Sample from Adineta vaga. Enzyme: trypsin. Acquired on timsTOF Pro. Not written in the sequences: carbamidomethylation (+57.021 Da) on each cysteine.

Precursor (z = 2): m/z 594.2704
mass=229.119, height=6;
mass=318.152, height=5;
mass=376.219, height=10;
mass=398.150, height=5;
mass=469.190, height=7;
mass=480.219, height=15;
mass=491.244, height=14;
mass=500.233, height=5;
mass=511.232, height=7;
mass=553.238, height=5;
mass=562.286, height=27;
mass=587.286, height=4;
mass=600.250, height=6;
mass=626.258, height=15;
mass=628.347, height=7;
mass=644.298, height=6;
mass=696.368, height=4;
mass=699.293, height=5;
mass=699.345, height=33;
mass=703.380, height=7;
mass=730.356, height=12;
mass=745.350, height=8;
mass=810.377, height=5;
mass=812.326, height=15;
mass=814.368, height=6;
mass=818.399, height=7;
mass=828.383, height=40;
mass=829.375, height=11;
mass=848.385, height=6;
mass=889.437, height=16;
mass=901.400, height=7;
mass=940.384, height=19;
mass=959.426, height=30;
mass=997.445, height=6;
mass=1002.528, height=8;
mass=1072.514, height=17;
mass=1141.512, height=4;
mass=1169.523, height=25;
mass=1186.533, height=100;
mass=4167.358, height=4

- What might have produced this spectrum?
    DLMEHADQTK (near certain)

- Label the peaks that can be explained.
  229.119 [b2+]; 376.219 [y3+]; 398.150 [int MEH]; 469.190 [int MEHA]; 480.219 [y8++]; 491.244 [y4+]; 511.232 [int LMEH]; 562.286 [y5+]; 626.258 [b5+]; 699.345 [y6+]; 810.377 [y7-H2O+]; 812.326 [b7+]; 828.383 [y7+]; 940.384 [b8+]; 959.426 [y8+]; 1072.514 [y9+]